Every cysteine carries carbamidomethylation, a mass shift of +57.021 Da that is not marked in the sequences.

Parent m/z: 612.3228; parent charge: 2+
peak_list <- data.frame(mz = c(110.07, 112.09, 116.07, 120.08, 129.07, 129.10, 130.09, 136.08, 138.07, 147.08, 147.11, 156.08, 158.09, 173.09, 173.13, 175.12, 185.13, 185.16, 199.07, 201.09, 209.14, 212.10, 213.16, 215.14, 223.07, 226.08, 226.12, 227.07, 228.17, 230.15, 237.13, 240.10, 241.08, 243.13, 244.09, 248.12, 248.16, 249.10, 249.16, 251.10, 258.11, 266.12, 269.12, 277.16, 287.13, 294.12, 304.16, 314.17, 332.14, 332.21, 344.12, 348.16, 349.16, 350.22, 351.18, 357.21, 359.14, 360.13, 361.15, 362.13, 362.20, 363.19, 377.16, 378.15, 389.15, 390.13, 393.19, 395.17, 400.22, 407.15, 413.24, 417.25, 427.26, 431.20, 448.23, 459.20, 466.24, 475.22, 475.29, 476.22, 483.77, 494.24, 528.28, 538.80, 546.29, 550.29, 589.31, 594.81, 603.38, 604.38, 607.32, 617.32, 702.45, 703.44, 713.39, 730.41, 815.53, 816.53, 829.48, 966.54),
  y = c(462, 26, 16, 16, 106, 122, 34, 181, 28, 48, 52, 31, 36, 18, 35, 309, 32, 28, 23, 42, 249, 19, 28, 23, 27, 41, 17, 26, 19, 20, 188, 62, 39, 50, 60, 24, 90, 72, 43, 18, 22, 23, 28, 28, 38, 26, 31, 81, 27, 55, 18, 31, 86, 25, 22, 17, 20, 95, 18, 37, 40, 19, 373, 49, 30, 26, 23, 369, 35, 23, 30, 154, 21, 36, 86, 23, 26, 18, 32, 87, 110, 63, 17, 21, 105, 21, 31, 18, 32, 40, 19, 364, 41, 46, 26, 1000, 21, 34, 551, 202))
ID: EQHVLAELER (99%)
PTMs: none
Elemental formula: C52H86N16O18
Monoisotopic mass: 1222.6306 Da
Matched intensity: 69%
Identified fragments: 175.12 y1 | 304.16 y2 | 417.25 y3 | 546.29 y4 | 617.32 y5 | 730.41 y6 | 829.48 y7 | 966.54 y8 | 483.77 y8²⁺ | 258.11 b2 | 395.17 b3 | 494.24 b4 | 607.32 b5 | 158.09 y1-NH3 | 287.13 y2-NH3 | 400.22 y3-NH3 | 713.39 y6-NH3 | 538.80 y9-H2O²⁺ | 240.10 b2-H2O | 241.08 b2-NH3 | 377.16 b3-H2O | 589.31 b5-H2O | 466.24 a4 | 173.09 internal AE-CO | 185.13 internal LA | 185.16 internal VL-CO | 201.09 internal AE | 209.14 internal HV-CO | 213.16 internal VL | 215.14 internal EL-CO | 237.13 internal HV | 243.13 internal EL | 266.12 internal QH | 314.17 internal LAE | 350.22 internal HVL | 413.24 internal VLAE | 427.26 internal LAEL | 110.07 imm. H | 112.09 imm. R-NH3

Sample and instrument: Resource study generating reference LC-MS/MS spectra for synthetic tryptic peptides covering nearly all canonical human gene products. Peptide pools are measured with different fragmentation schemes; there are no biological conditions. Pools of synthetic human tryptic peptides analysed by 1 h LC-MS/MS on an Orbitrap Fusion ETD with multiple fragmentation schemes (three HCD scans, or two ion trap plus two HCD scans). Experimental condition: run type: standard. MS2 fragmentation method: HCD. Material: synthetic peptides.